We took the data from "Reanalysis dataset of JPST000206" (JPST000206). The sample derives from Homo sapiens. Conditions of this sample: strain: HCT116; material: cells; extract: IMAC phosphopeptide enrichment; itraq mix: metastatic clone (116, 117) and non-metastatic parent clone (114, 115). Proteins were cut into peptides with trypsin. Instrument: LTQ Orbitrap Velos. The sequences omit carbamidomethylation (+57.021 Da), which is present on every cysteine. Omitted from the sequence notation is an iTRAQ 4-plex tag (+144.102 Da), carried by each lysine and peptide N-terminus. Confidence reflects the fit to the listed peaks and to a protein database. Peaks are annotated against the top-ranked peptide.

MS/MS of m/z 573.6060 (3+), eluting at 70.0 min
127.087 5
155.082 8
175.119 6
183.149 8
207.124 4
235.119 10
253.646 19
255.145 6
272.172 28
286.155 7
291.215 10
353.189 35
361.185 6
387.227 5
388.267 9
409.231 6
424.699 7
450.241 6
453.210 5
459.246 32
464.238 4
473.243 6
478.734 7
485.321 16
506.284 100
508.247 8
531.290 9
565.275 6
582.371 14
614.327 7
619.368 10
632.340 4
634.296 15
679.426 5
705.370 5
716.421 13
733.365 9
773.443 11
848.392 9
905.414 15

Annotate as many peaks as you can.
y1+ (175.119) | y2+ (272.172) | y3+ (409.231) | y4+ (506.284) | y4++ (253.646) | y5+ (619.368) | y6+ (716.421) | y7+ (773.443) | y7++ (387.227) | b2+ (361.185) | b4+ (565.275) | y2-NH3+ (255.145) | b5-H3PO4+ (634.296) | b6-H3PO4+ (733.365) | b7-H3PO4+ (848.392) | b8-H3PO4+ (905.414) | GP-CO internal (127.087) | GP internal (155.082) | PH-CO internal (207.124) | PH internal (235.119)

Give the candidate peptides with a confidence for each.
{"SEFGS[+79.9663]VDGPLPHPR": "99%"}

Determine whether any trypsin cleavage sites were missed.
None were missed.